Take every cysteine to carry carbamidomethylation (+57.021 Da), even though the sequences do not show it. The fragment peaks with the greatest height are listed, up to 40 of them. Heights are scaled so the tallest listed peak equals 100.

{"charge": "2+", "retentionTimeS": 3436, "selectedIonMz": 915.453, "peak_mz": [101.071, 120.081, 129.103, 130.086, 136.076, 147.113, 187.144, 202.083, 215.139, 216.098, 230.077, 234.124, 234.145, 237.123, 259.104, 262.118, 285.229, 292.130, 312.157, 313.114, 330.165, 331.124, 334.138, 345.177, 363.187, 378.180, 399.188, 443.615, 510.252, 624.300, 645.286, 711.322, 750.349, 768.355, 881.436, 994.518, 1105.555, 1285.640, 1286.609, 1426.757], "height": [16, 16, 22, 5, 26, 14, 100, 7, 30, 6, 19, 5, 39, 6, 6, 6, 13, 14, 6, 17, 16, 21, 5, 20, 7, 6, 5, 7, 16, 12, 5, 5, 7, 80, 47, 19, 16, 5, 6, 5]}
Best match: TLDNTYQLIGSNFESK 99%
Observed mass: 1828.891 Da | Residues the ladder does not order: T1-L2, N4-T5, Y6-Q7
Fragment annotation: 101.071: immonium Q, 120.081: immonium F, 129.103: y1-H2O+, 130.086: y1-NH3+, 136.076: immonium Y, 147.113: y1+, 187.144: a2+, 202.083: SN internal, 215.139: b2+, 216.098: NT internal, 230.077: DN internal, 234.124: NF-CO internal, 234.145: y2+, 259.104: GSN internal, 262.118: NF internal, 292.130: YQ internal, 312.157: b3-H2O+, 313.114: DNT-H2O internal, 330.165: b3+, 331.124: DNT internal, 345.177: y3-H2O+, 363.187: y3+, 510.252: y4+, 624.300: y5+, 711.322: y6+, 750.349: y7-H2O+, 768.355: y7+, 881.436: y8+, 994.518: y9+, 1105.555: y10-NH3+, 1285.640: y11+

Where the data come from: Sample conditions: material: cell pellet. Digestion: trypsin. Instrument of acquisition: Q Exactive.